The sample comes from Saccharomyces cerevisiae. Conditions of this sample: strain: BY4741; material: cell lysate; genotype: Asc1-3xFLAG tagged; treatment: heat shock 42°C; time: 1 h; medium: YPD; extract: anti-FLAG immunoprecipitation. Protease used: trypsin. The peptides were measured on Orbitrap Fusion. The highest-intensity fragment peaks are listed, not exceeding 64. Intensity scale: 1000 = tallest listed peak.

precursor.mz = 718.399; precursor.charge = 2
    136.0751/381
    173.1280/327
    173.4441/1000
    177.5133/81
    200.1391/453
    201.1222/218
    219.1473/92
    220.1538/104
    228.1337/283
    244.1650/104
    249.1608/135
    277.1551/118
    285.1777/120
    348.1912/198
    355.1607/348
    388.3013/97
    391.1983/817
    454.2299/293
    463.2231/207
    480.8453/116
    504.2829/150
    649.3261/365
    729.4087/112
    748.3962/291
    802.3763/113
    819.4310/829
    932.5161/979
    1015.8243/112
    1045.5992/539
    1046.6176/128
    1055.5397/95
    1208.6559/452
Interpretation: NLYIIAVK[Carboxymethyl]GSGSR [leaning, 75%]; alternatively something unlisted [doubtful, 25%]
Precursor neutral mass: 1434.783 Da
Assigned peaks:
932.5161	y9+
819.4310	y8+
391.1983	b3+
1045.5992	y10+
200.1391	a2+
1208.6559	y11+
136.0751	imm(Y)
649.3261	y6+
748.3962	y7+
228.1337	b2+
463.2231	y5+
504.2829	b4+
249.1608	int(LY-CO)
277.1551	int(LY)